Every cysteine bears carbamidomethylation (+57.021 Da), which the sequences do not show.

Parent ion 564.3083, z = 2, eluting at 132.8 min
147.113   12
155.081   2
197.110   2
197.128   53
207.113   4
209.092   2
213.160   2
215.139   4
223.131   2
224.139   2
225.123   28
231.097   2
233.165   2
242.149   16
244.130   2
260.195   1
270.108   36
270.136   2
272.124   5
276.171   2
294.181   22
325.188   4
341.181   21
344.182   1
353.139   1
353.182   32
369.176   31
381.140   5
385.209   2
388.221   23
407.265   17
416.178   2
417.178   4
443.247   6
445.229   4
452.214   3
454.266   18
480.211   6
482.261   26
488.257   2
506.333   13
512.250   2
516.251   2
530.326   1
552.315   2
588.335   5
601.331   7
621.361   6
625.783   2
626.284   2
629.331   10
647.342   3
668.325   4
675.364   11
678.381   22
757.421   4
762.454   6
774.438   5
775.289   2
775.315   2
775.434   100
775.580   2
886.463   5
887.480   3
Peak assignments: 147.113 is y1 +K | 294.181 is y2 +F | 407.265 is y3 +L | 506.333 is y4 +V | 621.361 is y5 +D | 678.381 is y6 +G | 775.434 is y7 +P | 388.221 is y7^2 | 225.123 is b2 +[Gln->pyro-Glu]-QL | 353.182 is b3 +Q | 276.171 is y2-H2O | 757.421 is y7-H2O | 886.463 is y8-NH3 | 443.247 is y8-H2O^2 | 207.113 is b2-H2O | 197.128 is a2 | 325.188 is a3 | 155.081 is internal PG | 213.160 is internal VL | 242.149 is internal LQ | 270.108 is internal PGD | 272.124 is internal GDV | 369.176 is internal PGDV | 385.209 is internal GDVL | 482.261 is internal PGDVL | 629.331 is internal PGDVLF
Interpretation: [Gln->pyro-Glu]-QLQPGDVLFK
Estimated probability: 0.99
Formula: C53H82N12O15
Calculated mass: 1126.6023 Da
Matched intensity: 76%
Backbone bonds with an ion: 8 of 9
Precursor neutral mass: 1126.602 Da
Apparently also in the isolation window: ITTELIEIVSGAEALK (3+), giving 215.139 is b2 | 260.195 is y2 | 445.229 is b4 | 588.335 is y6 | 675.364 is y7 | 774.438 is y8

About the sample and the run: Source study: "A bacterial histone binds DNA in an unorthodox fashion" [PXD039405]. The sample: organism: Bdellovibrio bacteriovorus; material: cells; extract: whole cell extract; method: Q Exactive, HCD, 120 min gradient. Digestion enzyme: trypsin. These are HCD spectra.